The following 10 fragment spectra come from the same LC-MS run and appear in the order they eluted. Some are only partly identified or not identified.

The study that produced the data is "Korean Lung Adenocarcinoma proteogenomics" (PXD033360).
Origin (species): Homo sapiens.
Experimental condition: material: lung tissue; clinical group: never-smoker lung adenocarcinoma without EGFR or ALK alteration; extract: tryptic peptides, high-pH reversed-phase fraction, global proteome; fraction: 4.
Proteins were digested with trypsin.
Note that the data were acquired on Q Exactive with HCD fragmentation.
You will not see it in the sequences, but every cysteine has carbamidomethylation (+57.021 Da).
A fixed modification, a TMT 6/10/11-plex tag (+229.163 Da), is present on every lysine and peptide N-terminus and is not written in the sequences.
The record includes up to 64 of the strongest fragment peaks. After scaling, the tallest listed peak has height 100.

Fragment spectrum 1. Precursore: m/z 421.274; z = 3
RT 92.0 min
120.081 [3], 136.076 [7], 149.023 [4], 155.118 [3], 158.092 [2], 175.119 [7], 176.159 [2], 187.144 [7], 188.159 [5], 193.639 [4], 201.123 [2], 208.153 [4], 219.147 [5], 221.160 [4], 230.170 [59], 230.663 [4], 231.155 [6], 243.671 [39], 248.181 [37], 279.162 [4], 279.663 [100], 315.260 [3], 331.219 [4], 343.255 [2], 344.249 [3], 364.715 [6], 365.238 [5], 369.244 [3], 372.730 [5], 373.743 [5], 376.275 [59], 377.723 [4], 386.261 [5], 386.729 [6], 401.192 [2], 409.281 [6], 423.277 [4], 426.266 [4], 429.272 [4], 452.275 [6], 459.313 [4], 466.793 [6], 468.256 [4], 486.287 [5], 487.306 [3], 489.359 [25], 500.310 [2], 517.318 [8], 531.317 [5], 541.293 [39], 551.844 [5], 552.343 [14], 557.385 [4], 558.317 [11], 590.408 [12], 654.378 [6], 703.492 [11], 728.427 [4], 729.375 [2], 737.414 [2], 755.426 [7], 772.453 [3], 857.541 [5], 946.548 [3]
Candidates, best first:
1. RGDITIK at M+1 [98%]
Explained intensity: 56%
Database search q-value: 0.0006
Organism: Homo sapiens
Neutral mass: 1260.800 Da (M+1 peak)
Stretches of unproven order: G2-D3
Ions assigned: 193.64 is b_1++; 230.17 is intact tag; 279.66 is b_3++; 376.28 is y_1; 377.72 is b_5-H2O++; 386.73 is b_5++; 426.27 is b_2-NH3; 429.27 is y_6-H2O++; 489.36 is y_2; 541.29 is b_3-NH3; 558.32 is b_3; 590.41 is y_3; 654.38 is b_4-NH3; 703.49 is y_4; 755.43 is b_5-NH3; 772.45 is b_5

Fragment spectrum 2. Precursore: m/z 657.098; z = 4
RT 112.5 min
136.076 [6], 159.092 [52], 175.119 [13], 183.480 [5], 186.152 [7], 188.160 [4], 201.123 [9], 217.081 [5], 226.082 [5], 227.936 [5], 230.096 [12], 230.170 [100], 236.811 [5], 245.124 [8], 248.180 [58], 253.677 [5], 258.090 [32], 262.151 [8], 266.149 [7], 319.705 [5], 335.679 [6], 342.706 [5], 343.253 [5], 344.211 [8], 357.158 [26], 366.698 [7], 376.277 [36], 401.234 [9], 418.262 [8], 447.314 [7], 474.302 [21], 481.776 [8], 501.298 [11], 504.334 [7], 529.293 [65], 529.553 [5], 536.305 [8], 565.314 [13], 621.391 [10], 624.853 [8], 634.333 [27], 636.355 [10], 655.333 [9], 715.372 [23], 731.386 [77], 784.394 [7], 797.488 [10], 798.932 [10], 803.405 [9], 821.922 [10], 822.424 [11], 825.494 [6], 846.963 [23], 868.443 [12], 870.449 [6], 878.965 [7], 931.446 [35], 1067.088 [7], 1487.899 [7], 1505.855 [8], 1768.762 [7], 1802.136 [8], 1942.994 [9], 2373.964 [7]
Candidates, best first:
1. NGQWSEPPKCLHPCVISR at M+2 [99%]
Explained intensity: 62%
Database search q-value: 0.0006
Neutral mass: 2624.363 Da (M+2 peak)
Stretches of unproven order: S5-E6, P7-C10, V15-I16
Ions assigned: 159.09 is Imm-W; 175.12 is y_1; 201.12 is int(IS); 217.08 is int(SE); 230.10 is int(PC-CO); 230.17 is intact tag; 245.12 is y_2-NH3; 258.09 is int(PC); 262.15 is y_2; 344.21 is b_1; 357.16 is int(PCV); 401.23 is b_2; 474.30 is y_4; 501.30 is a_3; 529.29 is b_3; 634.33 is y_5; 715.37 is b_4; 731.39 is y_6; 784.39 is b_5-H2O; 821.92 is b_10++; 822.42 is b_10++ isotope; 846.96 is y_12++; 868.44 is y_7; 931.45 is b_6

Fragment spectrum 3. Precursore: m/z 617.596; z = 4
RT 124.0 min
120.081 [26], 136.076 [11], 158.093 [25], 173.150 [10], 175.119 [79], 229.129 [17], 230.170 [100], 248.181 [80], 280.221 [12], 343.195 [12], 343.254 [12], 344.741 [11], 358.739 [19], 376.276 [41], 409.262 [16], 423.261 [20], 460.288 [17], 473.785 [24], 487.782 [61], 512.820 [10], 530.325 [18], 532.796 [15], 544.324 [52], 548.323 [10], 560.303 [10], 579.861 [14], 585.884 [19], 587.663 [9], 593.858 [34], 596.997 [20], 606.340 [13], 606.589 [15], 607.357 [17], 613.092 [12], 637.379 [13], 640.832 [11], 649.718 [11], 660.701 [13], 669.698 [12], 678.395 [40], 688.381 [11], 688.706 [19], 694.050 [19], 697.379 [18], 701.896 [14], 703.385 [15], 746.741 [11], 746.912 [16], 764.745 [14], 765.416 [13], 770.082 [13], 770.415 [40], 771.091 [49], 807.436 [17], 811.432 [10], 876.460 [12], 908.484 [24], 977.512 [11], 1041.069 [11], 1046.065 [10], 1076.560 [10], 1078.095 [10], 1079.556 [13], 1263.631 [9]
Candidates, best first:
1. KEEELVSERTEAFTIAR at M+1 [99%]
Explained intensity: 51%
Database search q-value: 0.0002
Organism: Homo sapiens
Neutral mass: 2466.355 Da (M+1 peak)
Stretches of unproven order: K1-E2, I15-A16
Ions assigned: 120.08 is Imm-F; 158.09 is y_1-NH3; 175.12 is y_1; 229.13 is y_2-NH3; 230.17 is intact tag; 358.74 is b_2++; 423.26 is b_3++; 460.29 is y_4; 487.78 is b_4++; 532.80 is y_9++; 544.32 is b_5++; 593.86 is b_6++; 597.00 is b_11+++; 607.36 is y_5; 613.09 is precursor-NH3++++; 637.38 is b_7++; 640.83 is y_11++; 669.70 is b_13+++; 678.40 is y_6; 701.90 is b_8++; 703.39 is b_14+++; 746.91 is y_13++; 807.44 is y_7; 811.43 is y_14++; 908.48 is y_8; 1263.63 is y_11-NH3

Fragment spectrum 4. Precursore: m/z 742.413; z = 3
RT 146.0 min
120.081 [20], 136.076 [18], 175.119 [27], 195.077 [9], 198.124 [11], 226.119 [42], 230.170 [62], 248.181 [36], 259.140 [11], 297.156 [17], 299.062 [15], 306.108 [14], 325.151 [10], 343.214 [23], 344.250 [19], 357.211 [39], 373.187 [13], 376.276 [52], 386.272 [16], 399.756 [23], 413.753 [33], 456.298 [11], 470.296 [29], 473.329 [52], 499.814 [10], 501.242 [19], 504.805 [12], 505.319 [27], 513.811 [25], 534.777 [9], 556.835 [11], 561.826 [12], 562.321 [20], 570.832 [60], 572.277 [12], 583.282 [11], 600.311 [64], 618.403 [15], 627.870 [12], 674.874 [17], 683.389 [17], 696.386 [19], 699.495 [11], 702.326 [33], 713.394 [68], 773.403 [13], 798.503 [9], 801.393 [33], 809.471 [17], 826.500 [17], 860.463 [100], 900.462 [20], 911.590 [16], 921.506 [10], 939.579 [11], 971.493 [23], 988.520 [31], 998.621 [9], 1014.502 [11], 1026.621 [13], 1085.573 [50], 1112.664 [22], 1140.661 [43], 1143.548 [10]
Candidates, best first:
1. RPTELLSNPQFIVD[-18.0106]GATR [85%]
2. something else [15%]
Explained intensity: 66%
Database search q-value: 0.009
Organism: Homo sapiens
Neutral mass: 2224.217 Da
Stretches of unproven order: P2-E4, D14-T17
Ions assigned: 120.08 is Imm-F; 175.12 is y_1; 198.12 is int(PQ-CO); 226.12 is int(PQ); 230.17 is intact tag; 259.14 is y_2-NH3; 325.15 is int(VD[-18.0106]GA); 357.21 is b_4++; 373.19 is int(PQF); 386.27 is b_1; 413.75 is b_5++; 470.30 is b_6++; 501.24 is y_5; 504.81 is b_7-H2O++; 513.81 is b_7++; 534.78 is y_10-NH3++; 561.83 is b_8-H2O++; 562.32 is b_8-NH3++; 570.83 is b_8++; 583.28 is y_6-NH3; 600.31 is y_6; 674.87 is b_10-NH3++; 683.39 is b_10++; 696.39 is b_4-NH3; 713.39 is y_7; 798.50 is a_5; 809.47 is b_5-NH3; 826.50 is b_5; 860.46 is y_8; 911.59 is a_6; 939.58 is b_6; 971.49 is y_9-NH3; 988.52 is y_9; 998.62 is a_7; 1026.62 is b_7; 1085.57 is y_10; 1112.66 is a_8; 1140.66 is b_8

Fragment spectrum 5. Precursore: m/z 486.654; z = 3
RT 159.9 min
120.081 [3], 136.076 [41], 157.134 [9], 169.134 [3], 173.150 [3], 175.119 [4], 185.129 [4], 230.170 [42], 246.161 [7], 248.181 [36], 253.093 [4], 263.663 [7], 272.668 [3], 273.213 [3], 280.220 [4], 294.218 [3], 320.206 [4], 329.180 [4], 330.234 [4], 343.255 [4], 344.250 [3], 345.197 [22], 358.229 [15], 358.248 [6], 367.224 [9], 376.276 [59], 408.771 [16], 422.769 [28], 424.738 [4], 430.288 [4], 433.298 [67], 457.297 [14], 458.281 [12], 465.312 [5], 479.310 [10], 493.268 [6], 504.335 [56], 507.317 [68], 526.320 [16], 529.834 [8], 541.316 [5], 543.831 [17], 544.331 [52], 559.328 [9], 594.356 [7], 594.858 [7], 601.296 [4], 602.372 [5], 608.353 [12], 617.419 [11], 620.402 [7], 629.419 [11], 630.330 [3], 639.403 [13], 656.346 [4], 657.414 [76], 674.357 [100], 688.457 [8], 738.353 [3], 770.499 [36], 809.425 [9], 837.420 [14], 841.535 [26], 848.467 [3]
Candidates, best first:
1. QVSLLALAGK [99%]
Explained intensity: 49%
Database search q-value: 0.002
Organism: Homo sapiens
Neutral mass: 1456.940 Da
Stretches of unproven order: none
Ions assigned: 157.13 is int(LA-CO); 185.13 is int(LA); 230.17 is intact tag; 330.23 is a_1; 358.23 is b_1; 376.28 is y_1; 433.30 is y_2; 457.30 is b_2; 504.34 is y_3; 526.32 is b_3-H2O; 544.33 is b_3; 617.42 is y_4; 629.42 is a_4; 639.40 is b_4-H2O; 657.41 is b_4; 688.46 is y_5; 770.50 is b_5; 841.54 is b_6

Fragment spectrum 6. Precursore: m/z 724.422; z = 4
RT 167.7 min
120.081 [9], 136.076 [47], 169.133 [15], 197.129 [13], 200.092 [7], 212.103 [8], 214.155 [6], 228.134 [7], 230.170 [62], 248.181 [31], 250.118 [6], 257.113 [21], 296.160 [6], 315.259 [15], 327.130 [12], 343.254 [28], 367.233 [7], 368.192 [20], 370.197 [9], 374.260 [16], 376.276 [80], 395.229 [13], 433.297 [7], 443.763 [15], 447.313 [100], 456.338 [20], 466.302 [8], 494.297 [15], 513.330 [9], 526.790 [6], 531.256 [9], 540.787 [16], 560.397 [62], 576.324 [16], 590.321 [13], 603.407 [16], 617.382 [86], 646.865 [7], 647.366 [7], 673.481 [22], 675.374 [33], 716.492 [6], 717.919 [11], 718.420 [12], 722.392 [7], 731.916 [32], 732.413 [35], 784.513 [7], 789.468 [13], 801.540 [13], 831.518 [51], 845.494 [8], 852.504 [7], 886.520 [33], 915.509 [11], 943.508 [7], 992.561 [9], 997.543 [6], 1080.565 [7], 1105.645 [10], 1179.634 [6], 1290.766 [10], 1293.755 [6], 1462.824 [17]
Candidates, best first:
1. FGLPSPDHVLGLPVGNYVQLLAK at M+2 [65%]
2. FGLPSPDHVLGLPVGN[+0.9840]YVQLLAK at M+1 [35%]
A deamidated peptide is hard to tell from a heavier isotope of the unmodified one.
Organism: Homo sapiens
Neutral mass: 2893.659 Da (M+2 peak)
Ions assigned for the leading candidate: 120.08 is Imm-F; 136.08 is Imm-Y; 230.17 is intact tag; 367.23 is int(GLPV); 368.19 is int(PVGN); 376.28 is y_1; 395.23 is int(LPSP); 447.31 is y_2; 531.26 is int(PVGNY); 540.79 is b_8++; 560.40 is y_3; 590.32 is b_9++; 646.87 is b_10++; 647.37 is b_10++ isotope; 673.48 is y_4; 675.37 is b_11++; 731.92 is b_12++; 732.41 is b_12++ isotope; 784.51 is y_5-NH3; 801.54 is y_5; 915.51 is b_16++; 943.51 is b_7; 1080.57 is b_8; 1179.63 is b_9; 1462.82 is b_12

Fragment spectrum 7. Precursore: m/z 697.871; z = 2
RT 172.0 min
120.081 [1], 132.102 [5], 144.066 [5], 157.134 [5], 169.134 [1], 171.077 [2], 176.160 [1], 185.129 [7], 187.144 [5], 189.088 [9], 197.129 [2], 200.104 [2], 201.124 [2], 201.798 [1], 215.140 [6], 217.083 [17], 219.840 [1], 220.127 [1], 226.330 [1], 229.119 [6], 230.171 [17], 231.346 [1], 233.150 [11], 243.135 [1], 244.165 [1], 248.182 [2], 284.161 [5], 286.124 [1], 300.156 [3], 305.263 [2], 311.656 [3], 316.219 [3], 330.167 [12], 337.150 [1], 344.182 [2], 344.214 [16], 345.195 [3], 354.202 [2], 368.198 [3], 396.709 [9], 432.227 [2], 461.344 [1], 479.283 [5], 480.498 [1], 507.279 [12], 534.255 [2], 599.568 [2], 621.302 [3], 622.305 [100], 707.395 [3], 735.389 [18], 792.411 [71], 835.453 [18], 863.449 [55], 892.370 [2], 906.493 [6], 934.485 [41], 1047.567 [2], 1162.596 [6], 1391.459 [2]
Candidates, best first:
1. NYDIGAALDTI [99%]
Explained intensity: 86%
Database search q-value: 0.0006
Organism: Homo sapiens
Neutral mass: 1393.727 Da
Stretches of unproven order: none
Ions assigned: 132.10 is y_1; 157.13 is int(AL-CO); 185.13 is int(AL); 189.09 is int(DT-CO); 200.10 is int(GAA); 201.12 is int(DI-CO); 215.14 is y_2-H2O; 217.08 is int(DT); 229.12 is int(DI); 230.17 is intact tag; 233.15 is y_2; 300.16 is int(ALD); 316.22 is a_1; 330.17 is y_3-H2O; 344.21 is b_1; 479.28 is a_2; 507.28 is b_2; 622.31 is b_3; 707.40 is a_4; 735.39 is b_4; 792.41 is b_5; 835.45 is a_6; 863.45 is b_6; 906.49 is a_7; 934.49 is b_7; 1047.57 is b_8; 1162.60 is b_9

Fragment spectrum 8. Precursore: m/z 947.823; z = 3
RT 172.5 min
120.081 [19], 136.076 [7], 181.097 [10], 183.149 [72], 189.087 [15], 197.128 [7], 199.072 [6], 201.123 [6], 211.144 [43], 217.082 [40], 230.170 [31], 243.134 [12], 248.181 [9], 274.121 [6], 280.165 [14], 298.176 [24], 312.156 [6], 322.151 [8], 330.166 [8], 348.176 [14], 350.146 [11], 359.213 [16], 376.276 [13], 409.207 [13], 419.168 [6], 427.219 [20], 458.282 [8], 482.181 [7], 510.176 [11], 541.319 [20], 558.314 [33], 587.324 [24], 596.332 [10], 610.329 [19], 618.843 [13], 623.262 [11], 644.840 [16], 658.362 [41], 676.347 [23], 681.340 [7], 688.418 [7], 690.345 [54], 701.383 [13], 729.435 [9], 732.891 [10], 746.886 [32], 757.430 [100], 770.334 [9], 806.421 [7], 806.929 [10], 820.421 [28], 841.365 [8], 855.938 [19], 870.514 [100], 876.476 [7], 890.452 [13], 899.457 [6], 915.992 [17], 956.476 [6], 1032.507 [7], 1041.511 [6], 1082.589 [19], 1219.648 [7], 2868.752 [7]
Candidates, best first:
1. EVEAVIPDHCIFASNTSALPISEI [99%]
Explained intensity: 78%
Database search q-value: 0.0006
Organism: Homo sapiens
Neutral mass: 2840.447 Da
Stretches of unproven order: P7-D8, T16-L19, P20-I21, S22-I24
Ions assigned: 120.08 is Imm-F; 183.15 is int(IP-CO); 189.09 is int(TS); 199.07 is int(SE-H2O); 201.12 is int(IS); 211.14 is int(IP); 217.08 is int(SE); 230.17 is intact tag; 243.13 is y_2-H2O; 274.12 is int(CI); 280.17 is int(PIS-H2O); 298.18 is int(PIS); 330.17 is y_3-H2O; 348.18 is y_3; 350.15 is int(PDH); 359.21 is b_1; 427.22 is int(PISE); 458.28 is b_2; 510.18 is int(PDHC); 558.31 is y_5; 587.32 is b_3; 610.33 is b_9++; 623.26 is int(PDHCI); 658.36 is b_4; 681.34 is b_10-H2O++; 690.35 is b_10++; 729.44 is a_5; 746.89 is b_11++; 757.43 is b_5; 770.33 is int(PDHCIF); 820.42 is b_12++; 855.94 is b_13++; 870.51 is b_6; 890.45 is b_14-H2O++; 899.46 is b_14++; 956.48 is b_15++; 1041.51 is b_17-H2O++; 1082.59 is b_8; 1219.65 is b_9

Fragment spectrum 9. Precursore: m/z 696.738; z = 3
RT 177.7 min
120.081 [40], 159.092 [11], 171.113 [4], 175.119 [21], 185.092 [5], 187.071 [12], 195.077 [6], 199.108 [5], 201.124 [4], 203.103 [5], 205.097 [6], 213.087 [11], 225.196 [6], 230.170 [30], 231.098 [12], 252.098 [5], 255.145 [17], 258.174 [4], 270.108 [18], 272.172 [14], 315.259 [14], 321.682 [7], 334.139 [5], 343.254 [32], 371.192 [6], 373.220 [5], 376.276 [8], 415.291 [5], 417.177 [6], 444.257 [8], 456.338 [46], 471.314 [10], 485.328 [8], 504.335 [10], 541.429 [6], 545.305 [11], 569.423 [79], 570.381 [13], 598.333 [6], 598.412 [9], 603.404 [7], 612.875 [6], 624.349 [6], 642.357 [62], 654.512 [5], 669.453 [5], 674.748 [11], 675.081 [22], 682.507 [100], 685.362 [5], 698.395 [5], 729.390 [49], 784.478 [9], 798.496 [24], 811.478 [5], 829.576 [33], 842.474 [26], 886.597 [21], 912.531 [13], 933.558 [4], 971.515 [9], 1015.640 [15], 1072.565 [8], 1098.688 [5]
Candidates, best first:
1. ILLLFGETELSPTATPR at M+1 [99%]
Explained intensity: 75%
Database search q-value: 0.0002
Organism: Homo sapiens
Neutral mass: 2087.192 Da (M+1 peak)
Stretches of unproven order: none
Ions assigned: 120.08 is Imm-F; 171.11 is int(PT-CO); 175.12 is y_1; 185.09 is int(SP); 187.07 is int(GE); 199.11 is int(PT); 201.12 is int(LS); 203.10 is int(ET-CO); 205.10 is int(FG); 213.09 is int(ET-H2O); 230.17 is intact tag; 231.10 is int(ET); 255.15 is y_2-NH3; 272.17 is y_2; 315.26 is a_1; 321.68 is y_6++; 334.14 is int(FGE); 343.25 is b_1; 371.19 is int(PTAT); 373.22 is y_3; 444.26 is y_4; 456.34 is b_2; 541.43 is a_3; 545.31 is y_5; 569.42 is b_3; 624.35 is y_6-H2O; 642.36 is y_6; 654.51 is a_4; 682.51 is b_4; 729.39 is y_7; 829.58 is b_5; 842.47 is y_8; 886.60 is b_6; 971.52 is y_9; 1015.64 is b_7; 1072.57 is y_10

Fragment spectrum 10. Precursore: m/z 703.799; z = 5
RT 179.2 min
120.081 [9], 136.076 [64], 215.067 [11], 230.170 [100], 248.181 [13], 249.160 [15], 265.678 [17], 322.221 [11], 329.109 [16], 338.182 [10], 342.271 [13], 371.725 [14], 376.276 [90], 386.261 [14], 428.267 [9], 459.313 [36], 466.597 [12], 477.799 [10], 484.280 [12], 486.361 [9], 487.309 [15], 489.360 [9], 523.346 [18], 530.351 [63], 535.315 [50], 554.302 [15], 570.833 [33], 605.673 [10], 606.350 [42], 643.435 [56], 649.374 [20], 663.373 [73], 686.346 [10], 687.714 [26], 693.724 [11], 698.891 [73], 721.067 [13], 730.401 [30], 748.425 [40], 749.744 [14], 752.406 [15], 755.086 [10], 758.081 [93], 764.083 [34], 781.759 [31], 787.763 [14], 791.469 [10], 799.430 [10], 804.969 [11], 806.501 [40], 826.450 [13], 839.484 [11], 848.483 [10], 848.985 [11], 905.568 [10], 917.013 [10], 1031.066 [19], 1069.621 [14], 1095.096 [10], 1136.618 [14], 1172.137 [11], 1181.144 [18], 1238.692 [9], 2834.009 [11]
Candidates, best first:
1. RLNEIVDAANAVISHIDQTALAVYIAM[+15.9949]K at M+1 [98%]
Explained intensity: 70%
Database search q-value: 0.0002
Organism: Homo sapiens
Neutral mass: 3513.959 Da (M+1 peak)
Stretches of unproven order: R1-E4, L21-M27
Ions assigned: 136.08 is Imm-Y; 230.17 is intact tag; 338.18 is int(ISH); 371.73 is b_4++; 376.28 is y_1; 428.27 is b_5++; 459.31 is y_2-CH4SO; 477.80 is b_6++; 530.35 is y_3-CH4SO; 535.32 is b_7++; 570.83 is b_8++; 606.35 is b_9++; 643.44 is y_4-CH4SO; 649.37 is b_16+++; 663.37 is b_10++; 687.71 is b_17+++; 698.89 is b_11++; 730.40 is b_18+++; 748.43 is b_12++; 764.08 is b_19+++; 787.76 is b_20+++; 804.97 is b_13++; 806.50 is y_5-CH4SO; 839.48 is b_14-H2O++; 848.48 is b_14++; 848.99 is b_14++ isotope; 905.57 is y_6-CH4SO; 917.01 is b_15++; 1031.07 is b_17++; 1069.62 is b_7; 1095.10 is b_18++; 1136.62 is b_19-H2O++; 1172.14 is b_20-H2O++; 1181.14 is b_20++